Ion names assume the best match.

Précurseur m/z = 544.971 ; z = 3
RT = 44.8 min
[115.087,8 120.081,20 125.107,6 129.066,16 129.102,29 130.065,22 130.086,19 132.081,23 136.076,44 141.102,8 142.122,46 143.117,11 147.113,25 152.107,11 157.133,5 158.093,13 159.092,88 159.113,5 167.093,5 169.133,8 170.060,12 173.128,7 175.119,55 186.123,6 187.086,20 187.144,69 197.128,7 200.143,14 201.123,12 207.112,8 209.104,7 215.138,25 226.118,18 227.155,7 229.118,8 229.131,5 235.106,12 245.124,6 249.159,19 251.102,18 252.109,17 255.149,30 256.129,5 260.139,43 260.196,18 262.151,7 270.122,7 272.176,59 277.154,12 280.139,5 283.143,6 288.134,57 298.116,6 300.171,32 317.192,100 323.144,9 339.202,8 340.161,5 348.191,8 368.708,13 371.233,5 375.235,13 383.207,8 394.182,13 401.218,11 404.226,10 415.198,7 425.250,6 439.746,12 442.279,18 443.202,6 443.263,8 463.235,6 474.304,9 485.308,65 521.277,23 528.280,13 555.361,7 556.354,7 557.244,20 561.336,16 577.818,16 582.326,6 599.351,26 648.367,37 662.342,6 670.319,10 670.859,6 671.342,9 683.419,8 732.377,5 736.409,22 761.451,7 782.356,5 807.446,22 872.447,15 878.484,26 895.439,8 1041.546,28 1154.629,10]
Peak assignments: 158.093 -> y1-NH3 | 175.119 -> y1 | 186.123 -> b1 | 226.118 -> b2-NH3 | 245.124 -> y2-NH3 | 262.151 -> y2 | 375.235 -> y3 | 425.250 -> b4-H2O | 443.263 -> b4 | 474.304 -> y4 | 561.336 -> y5 | 648.367 -> y6 | 761.451 -> y7 | 872.447 -> b8
Top candidate: [Carbamidomethyl]-KGTVLNSDISSVISR
Probability: 30%
Runners-up: -
Observed mass: 1631.891 Da

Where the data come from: Sample organism: Escherichia coli. Cleaved with trypsin. The measurements used Q Exactive as the mass spectrometer and HCD for fragmentation.